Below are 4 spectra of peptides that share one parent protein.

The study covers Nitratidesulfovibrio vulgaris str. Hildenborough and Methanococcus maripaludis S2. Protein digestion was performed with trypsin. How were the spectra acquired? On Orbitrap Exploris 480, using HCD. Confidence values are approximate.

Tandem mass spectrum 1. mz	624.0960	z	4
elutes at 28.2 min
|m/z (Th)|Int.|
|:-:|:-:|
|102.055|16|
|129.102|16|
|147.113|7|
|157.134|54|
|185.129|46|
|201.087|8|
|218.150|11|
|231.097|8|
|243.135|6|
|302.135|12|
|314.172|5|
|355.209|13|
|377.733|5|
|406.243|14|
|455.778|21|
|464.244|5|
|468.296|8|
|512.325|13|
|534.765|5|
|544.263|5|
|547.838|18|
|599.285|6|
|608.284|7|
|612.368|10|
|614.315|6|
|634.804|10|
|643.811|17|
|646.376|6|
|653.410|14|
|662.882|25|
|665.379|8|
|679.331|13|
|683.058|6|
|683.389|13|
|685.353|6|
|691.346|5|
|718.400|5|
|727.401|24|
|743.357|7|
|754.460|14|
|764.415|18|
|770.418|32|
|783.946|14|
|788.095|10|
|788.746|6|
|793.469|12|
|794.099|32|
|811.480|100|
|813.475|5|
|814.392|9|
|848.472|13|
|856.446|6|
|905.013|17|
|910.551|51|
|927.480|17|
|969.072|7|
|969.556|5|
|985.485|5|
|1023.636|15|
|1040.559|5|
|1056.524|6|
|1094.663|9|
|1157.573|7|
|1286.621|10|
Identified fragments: Imm-E = 102.055 | y1-H2O = 129.102 | y1 = 147.113 | a2 = 157.134 | b2 = 185.129 | int. AE = 201.087 | y2 = 218.150 | int. ET = 231.097 | int. LE = 243.135 | int. TEA = 302.135 | b3 = 314.172 | y3 = 355.209 | y7 2+ = 377.733 | y8 2+ = 406.243 | y9 2+ = 455.778 | b8 2+ = 464.244 | y4 = 468.296 | y10 2+ = 512.325 | y11 2+ = 547.838 | y12 2+ = 612.368 | y18 3+ = 646.376 | y6 = 653.410 | y13 2+ = 662.882 | b6 = 685.353 | b12-H2O 2+ = 691.346 | y14-H2O 2+ = 718.400 | y14 2+ = 727.401 | y7 = 754.460 | y21 3+ = 770.418 | y15 2+ = 783.946 | y8-H2O = 793.469 | y22 3+ = 794.099 | y8 = 811.480 | y16 2+ = 848.472 | y17 2+ = 905.013 | y9 = 910.551 | b8 = 927.480 | y10 = 1023.636 | b9 = 1040.559 | y11 = 1094.663
Proposed peptide: LAEDQKLELETEALVGTGKIHAK (0.99)

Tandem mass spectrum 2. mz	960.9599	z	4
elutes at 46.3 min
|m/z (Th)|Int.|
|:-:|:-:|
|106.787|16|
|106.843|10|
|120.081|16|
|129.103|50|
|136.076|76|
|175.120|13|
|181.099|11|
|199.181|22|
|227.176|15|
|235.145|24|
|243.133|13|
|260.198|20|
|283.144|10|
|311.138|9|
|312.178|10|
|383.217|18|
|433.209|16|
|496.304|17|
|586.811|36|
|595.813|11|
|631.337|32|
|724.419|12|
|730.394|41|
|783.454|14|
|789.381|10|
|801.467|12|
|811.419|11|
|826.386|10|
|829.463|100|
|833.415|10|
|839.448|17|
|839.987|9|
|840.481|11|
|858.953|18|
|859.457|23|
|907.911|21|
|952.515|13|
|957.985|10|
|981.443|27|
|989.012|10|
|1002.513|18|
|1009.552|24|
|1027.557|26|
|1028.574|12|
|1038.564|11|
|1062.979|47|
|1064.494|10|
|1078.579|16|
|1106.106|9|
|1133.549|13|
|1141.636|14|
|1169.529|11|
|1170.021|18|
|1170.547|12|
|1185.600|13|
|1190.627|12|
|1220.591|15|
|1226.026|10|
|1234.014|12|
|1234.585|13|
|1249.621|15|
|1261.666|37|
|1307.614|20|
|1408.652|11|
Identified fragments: Imm-F = 120.081 | Imm-Y = 136.076 | y1 = 175.120 | int. IE = 243.133 | int. YF-CO = 283.144 | int. YF = 311.138 | y2 = 312.178 | y3 = 383.217 | int. PTYA = 433.209 | y4 = 496.304 | b10-H2O 2+ = 586.811 | b10 2+ = 595.813 | b11 2+ = 631.337 | y6 = 724.419 | b6 = 730.394 | a7 = 801.467 | y14 2+ = 826.386 | b7 = 829.463 | y7 = 839.448 | b15 2+ = 858.953 | b15 2+ 13C = 859.457 | y15 2+ = 907.911 | y16 2+ = 981.443 | y8 = 1002.513 | b9-H2O = 1009.552 | b9 = 1027.557 | y17 2+ = 1062.979 | y9 = 1133.549 | y19 2+ = 1169.529 | y19 2+ 13C = 1170.021 | b10 = 1190.627 | y10 = 1220.591 | b11 = 1261.666 | y11 = 1307.614 | y12 = 1408.652
Proposed peptide: RIMISEVPTYAIENVYFYENTSSMYDEVLAHR (0.90)

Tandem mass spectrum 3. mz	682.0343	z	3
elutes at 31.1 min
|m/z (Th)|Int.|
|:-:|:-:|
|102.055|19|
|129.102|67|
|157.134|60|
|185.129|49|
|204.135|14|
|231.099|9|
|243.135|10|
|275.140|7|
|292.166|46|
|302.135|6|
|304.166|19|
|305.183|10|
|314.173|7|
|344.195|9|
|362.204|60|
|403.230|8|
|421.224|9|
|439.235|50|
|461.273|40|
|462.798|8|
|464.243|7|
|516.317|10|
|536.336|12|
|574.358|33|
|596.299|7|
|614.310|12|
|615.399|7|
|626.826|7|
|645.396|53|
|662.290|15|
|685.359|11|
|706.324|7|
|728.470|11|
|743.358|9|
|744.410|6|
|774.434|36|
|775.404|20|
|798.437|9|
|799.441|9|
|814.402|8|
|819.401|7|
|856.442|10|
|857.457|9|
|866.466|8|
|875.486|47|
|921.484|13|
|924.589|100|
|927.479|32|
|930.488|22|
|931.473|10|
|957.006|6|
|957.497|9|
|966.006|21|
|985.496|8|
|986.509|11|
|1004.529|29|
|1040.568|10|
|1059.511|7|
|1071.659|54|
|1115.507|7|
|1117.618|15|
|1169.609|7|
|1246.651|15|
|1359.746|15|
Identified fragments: Imm-E = 102.055 | y1-H2O = 129.102 | a2 = 157.134 | b2 = 185.129 | y2 = 204.135 | int. ET = 231.099 | int. LE = 243.135 | int. TEA = 302.135 | y3 = 305.183 | b3 = 314.173 | y4-H2O = 344.195 | y4 = 362.204 | y5 = 461.273 | b8 2+ = 464.243 | y6 = 574.358 | b11-H2O 2+ = 626.826 | y7 = 645.396 | b6 = 685.359 | y8 = 774.434 | b7 = 798.437 | y15-H2O 2+ = 799.441 | y9 = 875.486 | y17-H2O 2+ = 921.484 | b8 = 927.479 | y17 2+ = 930.488 | y18-H2O 2+ = 957.006 | y18-NH3 2+ = 957.497 | y18 2+ = 966.006 | y10-H2O = 986.509 | y10 = 1004.529 | b9 = 1040.568 | y11 = 1117.618 | b10 = 1169.609 | y12 = 1246.651 | y13 = 1359.746
Proposed peptide: LAEDQKLELETEALVGTGK (0.99)
Likely interfering peptide: YKFPVLVIGGAAK [z=2] - b2 = 292.166 | y5 = 403.230 | b3 = 439.235 | y6 = 516.317 | y8 = 728.470 | y10 = 924.589 | y11 = 1071.659

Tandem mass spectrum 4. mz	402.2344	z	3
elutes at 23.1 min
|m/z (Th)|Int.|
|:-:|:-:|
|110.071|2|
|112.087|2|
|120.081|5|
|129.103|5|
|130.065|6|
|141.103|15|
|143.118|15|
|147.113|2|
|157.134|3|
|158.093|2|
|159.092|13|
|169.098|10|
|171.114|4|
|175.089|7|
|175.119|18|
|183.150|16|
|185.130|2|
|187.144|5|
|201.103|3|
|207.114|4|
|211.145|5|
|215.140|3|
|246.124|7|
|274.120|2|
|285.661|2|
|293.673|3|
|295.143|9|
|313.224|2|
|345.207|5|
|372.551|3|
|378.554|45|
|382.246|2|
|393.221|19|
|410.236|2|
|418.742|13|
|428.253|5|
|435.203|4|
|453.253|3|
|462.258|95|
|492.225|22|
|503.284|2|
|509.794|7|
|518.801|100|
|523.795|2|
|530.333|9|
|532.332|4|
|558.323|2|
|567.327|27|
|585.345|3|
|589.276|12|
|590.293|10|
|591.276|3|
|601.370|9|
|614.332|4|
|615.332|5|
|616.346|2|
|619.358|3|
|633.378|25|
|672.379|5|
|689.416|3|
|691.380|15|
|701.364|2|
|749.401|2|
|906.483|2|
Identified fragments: Imm-R-NH3 = 112.087 | Imm-F = 120.081 | a2 = 141.103 | int. AL-CO = 157.134 | y1-NH3 = 158.093 | b2 = 169.098 | y1 = 175.119 | int. PL-CO = 183.150 | int. AL = 185.130 | int. PL = 211.145 | y6 2+ = 345.207 | y10 3+ = 378.554 | y7 2+ = 418.742 | y8-H2O 2+ = 453.253 | y8 2+ = 462.258 | y9-H2O 2+ = 509.794 | y9 2+ = 518.801 | y10-H2O 2+ = 558.323 | y10 2+ = 567.327 | y5-NH3 = 585.345 | y6-NH3 = 672.379 | y8-NH3 = 906.483
Proposed peptide: APLSFSSALRR (0.99)
Likely interfering peptide: KALDWPGMER [z=3] - b3 = 313.224 | b4 = 428.253 | y3 = 435.203 | y4 = 492.225 | y5 = 589.276 | b5 = 614.332

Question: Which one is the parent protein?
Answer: DNA-directed RNA polymerase subunit Rpo3 (rpoD, Q6LXM8, Methanococcus maripaludis).

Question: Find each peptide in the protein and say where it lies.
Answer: APLSFSSALRR (7-17), RIMISEVPTYAIENVYFYENTSSMYDEVLAHR (17-48), LAEDQKLELETEALVGTGK (99-117), LAEDQKLELETEALVGTGKIHAK (99-121).

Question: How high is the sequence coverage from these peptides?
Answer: Coverage 36% (65/180 residues).